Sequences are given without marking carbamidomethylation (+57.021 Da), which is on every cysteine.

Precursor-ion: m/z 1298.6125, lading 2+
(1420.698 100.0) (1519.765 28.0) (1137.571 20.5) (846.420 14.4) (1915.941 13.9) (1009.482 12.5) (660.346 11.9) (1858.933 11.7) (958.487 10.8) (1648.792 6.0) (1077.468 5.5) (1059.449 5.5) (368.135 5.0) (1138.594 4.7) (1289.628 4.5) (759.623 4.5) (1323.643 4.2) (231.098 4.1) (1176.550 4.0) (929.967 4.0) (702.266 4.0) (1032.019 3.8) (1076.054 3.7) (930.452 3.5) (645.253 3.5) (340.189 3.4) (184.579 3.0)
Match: TETDSFGPLEVPADKYWGAQTQR
P(correct): 0.90
Monoisotopic mass: 2595.2241 Da
Bonds covered: 12 of 22
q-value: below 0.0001
Protein match: Fumarate hydratase class II (fumC, A1B3A9)
Location: 7-29
Protein's organism: Paracoccus denitrificans
Order not fixed by the main ion series: T1-E2, T3-S5, P8-L9, A13-D14, G18-R23
Assignments: 231.098 = b2; 340.189 = int(PLE); 660.346 = y6; 846.420 = y7; 929.967 = y16++; 958.487 = y17++; 1009.482 = y8; 1032.019 = y18++; 1059.449 = b10-H2O; 1077.468 = b10; 1137.571 = y9; 1176.550 = b11; 1289.628 = parent-H2O++; 1323.643 = y11; 1420.698 = y12; 1519.765 = y13; 1648.792 = y14; 1858.933 = y16; 1915.941 = y17

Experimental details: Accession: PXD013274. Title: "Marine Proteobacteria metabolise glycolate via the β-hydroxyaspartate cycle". Sample from Paracoccus denitrificans PD1222. The sample: strain: PD1222; material: cells; time: mid-exponential phase; extract: SDS lysate, tryptic peptides (SP3). The digestion used trypsin. Acquisition instrument: Q Exactive.